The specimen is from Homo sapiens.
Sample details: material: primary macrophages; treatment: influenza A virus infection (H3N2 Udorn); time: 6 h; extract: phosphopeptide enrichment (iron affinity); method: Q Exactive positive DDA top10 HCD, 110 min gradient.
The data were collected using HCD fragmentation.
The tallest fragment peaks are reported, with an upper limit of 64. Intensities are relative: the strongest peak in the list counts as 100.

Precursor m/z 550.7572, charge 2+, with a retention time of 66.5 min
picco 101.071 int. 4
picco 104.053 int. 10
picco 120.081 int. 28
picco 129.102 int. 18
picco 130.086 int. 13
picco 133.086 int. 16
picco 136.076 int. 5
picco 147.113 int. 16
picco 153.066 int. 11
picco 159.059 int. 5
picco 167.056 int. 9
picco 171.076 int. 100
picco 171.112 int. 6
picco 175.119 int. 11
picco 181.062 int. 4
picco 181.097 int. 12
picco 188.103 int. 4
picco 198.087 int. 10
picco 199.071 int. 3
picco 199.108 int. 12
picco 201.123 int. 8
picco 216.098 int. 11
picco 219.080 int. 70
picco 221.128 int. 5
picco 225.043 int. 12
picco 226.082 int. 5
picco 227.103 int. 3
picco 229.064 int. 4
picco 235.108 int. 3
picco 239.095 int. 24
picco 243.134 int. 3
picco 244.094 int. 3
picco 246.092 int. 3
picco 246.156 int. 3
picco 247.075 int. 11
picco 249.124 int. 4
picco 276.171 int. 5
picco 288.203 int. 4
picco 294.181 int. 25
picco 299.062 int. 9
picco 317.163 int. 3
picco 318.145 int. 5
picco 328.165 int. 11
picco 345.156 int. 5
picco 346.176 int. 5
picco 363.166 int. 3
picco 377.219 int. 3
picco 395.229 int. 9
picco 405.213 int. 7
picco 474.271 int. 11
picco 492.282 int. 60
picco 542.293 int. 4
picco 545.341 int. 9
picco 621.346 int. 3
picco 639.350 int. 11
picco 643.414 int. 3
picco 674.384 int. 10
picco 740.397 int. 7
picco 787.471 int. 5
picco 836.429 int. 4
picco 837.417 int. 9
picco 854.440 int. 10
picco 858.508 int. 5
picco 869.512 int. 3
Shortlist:
  DMNTFPTFK [99%]
Modifications: none | Formula: C50H73N11O15S | Calculated monoisotopic mass: 1099.5008 Da | Taxon: Homo sapiens | Stretches of unproven order: D1-M2
Ions assigned: [(104.053, "imm. M"), (120.081, "imm. F"), (129.102, "y(1)-H2O"), (130.086, "y(1)-NH3"), (147.113, "y(1)"), (171.112, "internal-PT-CO"), (181.097, "internal-PT-H2O"), (188.103, "internal-NT-CO"), (198.087, "internal-NT-H2O"), (199.108, "internal-PT"), (216.098, "internal-NT"), (219.080, "a(2)"), (221.128, "internal-TF-CO"), (229.064, "b(2)-H2O"), (246.092, "internal-MN"), (247.075, "b(2)"), (249.124, "internal-TF"), (276.171, "y(2)-H2O"), (294.181, "y(2)"), (328.165, "internal-TFP-H2O"), (345.156, "internal-NTF-H2O"), (346.176, "internal-TFP"), (363.166, "internal-NTF"), (377.219, "y(3)-H2O"), (395.229, "y(3)"), (474.271, "y(4)-H2O"), (492.282, "y(4)"), (639.350, "y(5)"), (740.397, "y(6)"), (836.429, "y(7)-H2O"), (837.417, "y(7)-NH3"), (854.440, "y(7)")]